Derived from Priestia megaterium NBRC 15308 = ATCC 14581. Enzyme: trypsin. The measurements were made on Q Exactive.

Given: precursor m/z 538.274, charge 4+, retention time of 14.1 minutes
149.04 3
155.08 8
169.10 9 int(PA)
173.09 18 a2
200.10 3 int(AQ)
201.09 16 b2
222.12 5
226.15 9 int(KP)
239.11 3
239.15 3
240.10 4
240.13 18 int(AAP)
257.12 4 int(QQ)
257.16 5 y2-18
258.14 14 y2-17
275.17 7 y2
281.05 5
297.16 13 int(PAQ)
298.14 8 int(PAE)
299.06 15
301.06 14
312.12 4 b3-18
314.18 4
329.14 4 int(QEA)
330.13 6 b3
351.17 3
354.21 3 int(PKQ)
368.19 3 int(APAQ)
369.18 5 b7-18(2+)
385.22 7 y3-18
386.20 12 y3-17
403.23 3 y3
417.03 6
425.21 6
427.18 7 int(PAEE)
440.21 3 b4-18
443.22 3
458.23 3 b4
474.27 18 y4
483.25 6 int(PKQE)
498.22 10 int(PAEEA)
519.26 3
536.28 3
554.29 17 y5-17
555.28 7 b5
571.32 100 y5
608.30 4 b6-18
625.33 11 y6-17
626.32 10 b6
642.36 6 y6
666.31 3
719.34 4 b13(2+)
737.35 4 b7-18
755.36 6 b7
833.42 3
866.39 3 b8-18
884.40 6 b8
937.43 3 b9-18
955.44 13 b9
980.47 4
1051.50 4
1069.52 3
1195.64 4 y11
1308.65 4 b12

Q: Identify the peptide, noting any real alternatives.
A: {"AEEKPAEEAPKQEAAPAQQK": 0.99}

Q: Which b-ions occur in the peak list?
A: b2, b3, b4, b5, b6, b7, b8, b9, b12 and b13.

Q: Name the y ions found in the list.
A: y2, y3, y4, y5, y6 and y11.

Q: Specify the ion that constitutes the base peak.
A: m/z 571.32 is y5: the last 5 residues (PAQQK), charge 1+.